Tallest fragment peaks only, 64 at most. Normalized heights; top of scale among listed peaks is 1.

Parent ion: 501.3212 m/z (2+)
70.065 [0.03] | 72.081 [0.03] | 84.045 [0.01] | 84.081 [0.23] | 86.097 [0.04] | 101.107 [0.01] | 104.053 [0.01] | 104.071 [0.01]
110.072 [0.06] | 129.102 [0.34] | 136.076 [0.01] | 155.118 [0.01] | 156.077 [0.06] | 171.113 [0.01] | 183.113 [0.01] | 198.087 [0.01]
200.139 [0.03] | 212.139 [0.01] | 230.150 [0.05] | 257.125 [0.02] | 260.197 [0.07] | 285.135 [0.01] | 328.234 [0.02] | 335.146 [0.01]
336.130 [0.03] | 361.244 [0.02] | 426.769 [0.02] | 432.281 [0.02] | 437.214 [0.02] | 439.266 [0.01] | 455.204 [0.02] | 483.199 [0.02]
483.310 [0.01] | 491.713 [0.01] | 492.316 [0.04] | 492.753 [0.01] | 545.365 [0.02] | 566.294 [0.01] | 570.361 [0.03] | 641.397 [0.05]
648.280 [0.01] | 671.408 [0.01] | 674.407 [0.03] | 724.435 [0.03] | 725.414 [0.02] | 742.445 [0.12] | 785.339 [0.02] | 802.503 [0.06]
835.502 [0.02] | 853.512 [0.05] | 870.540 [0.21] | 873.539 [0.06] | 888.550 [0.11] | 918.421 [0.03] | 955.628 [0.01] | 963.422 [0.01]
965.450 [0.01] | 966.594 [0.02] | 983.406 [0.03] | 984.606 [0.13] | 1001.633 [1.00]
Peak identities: 260.197 y2 | 361.244 y3 | 432.281 y4 | 545.365 y5 | 674.407 y6 | 802.503 y7 | 873.539 y8 | 200.139 b2 | 328.234 b3 | 570.361 b5 | 641.397 b6 | 742.445 b7 | 870.540 b8 | 183.113 b2-NH3 | 439.266 b4-H2O | 724.435 b7-H2O | 725.414 b7-NH3 | 853.512 b8-NH3 | 426.769 b8-H2O 2+ | 101.107 a1 | 492.316 precursor-H2O 2+ | 1001.633 precursor | 84.045 imm. E-H2O | 84.081 imm. K-NH3 | 86.097 imm. L/I
ID: KAKELATKL
Posterior probability: 0.99
Mass error: -0.2 ppm; Cleavages seen: 8 of 8; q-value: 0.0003; Species: Homo sapiens; Observed mass: 1000.628 Da

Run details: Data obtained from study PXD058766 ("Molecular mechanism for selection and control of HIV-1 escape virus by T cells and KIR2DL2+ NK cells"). The study covers Homo sapiens and Human immunodeficiency virus 1. Conditions of this sample: strain: CD4.221-C*12:02; material: B lymphoblastoid cells; treatment: HIV-1 NL4-3 PolV472A infection; genotype: virus Pol V472A mutant; time: 3 days post infection; extract: HLA class I peptides (W6/32 immunoprecipitation); fraction: even fraction pool. Digestion: none; peptides measured without protease treatment. Recorded on Q Exactive HF.